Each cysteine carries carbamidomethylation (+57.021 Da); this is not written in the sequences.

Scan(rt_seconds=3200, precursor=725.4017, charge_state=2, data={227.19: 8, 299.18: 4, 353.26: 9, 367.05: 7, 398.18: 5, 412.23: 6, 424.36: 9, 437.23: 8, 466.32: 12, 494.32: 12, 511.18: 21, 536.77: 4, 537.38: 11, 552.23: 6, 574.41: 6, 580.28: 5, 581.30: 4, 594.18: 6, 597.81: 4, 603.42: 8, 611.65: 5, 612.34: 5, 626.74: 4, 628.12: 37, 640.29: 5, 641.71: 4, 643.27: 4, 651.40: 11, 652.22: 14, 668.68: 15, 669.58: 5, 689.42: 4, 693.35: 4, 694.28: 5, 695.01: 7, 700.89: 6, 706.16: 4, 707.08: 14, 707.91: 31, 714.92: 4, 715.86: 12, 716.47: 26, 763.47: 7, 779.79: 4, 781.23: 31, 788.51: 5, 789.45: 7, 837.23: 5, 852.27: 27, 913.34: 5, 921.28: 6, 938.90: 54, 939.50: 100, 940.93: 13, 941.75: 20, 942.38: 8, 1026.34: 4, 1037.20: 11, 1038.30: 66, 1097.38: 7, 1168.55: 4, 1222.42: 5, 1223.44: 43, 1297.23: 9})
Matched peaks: 353.26 is y(3), 424.36 is y(4), 537.38 is y(5), 652.22 is y(6), 781.23 is y(7), 852.27 is y(8), 939.50 is y(9), 1038.30 is y(10), 1223.44 is y(12), 612.34 is y(12)++, 668.68 is y(13)++, 227.19 is b(2), 412.23 is b(4), 511.18 is b(5), 913.34 is b(9), 1026.34 is b(10), 1097.38 is b(11), 1168.55 is b(12), 921.28 is y(9)-H2O, 603.42 is y(12)-H2O++, 494.32 is b(5)-NH3, 580.28 is b(6)-H2O, 651.40 is b(7)-H2O, 716.47 is prec-H2O++
Best candidate: LLGQVSAEDLAAEK[+6.0201] - 99%
Modifications: a heavy SILAC label on K14; Monoisotopic mass: 1448.7818 Da; Precursor error: +4.9 ppm; Intensity explained: 55%; Cleavages seen: 11 of 13; From protein: Biliverdin reductase A (Blvra, Q9CY64); Species: Mus musculus; Measured neutral mass: 1448.789 Da; Residues whose order the peaks leave open: G3-Q4, E13-K14

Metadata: The sample originates from Mus musculus. Recorded for this sample: strain: TtT/GF; material: cultured cells; silac mix: vehicle (light) and SB431542 TGFβ receptor I inhibitor (heavy); fraction: fraction 2. Proteins were digested with trypsin. Instrument used: LTQ Orbitrap. Fragment tolerance: 0.5 m/z.